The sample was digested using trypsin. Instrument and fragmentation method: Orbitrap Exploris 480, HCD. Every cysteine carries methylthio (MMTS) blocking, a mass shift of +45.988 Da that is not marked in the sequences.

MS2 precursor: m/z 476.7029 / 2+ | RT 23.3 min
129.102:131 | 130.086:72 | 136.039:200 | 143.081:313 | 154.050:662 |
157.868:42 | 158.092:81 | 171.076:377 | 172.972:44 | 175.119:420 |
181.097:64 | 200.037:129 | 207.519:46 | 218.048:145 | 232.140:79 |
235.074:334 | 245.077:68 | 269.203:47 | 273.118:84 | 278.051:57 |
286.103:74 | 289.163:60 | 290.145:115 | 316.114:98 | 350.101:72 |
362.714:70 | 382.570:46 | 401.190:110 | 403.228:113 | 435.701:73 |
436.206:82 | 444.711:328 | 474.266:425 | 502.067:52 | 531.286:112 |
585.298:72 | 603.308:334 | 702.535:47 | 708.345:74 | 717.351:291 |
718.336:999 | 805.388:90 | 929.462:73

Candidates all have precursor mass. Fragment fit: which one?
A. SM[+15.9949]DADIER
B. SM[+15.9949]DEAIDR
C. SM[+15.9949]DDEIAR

SM[+15.9949]DEAIDR, listed as B. Matched ions (b and y): 5 for A, 8 for B and 5 for C.

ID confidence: 0.99
What each peak is: y1 (175.119) | y2 (290.145) | y3 (403.228) | y4 (474.266) | y5 (603.308) | y6 (718.336) | b2 (235.074) | b3 (350.101) | y1-NH3 (158.092) | y2-NH3 (273.118) | y5-H2O (585.298) | b2-CH4SO (171.076) | b3-CH4SO (286.103) | internal-DE (245.077) | internal-DEA (316.114)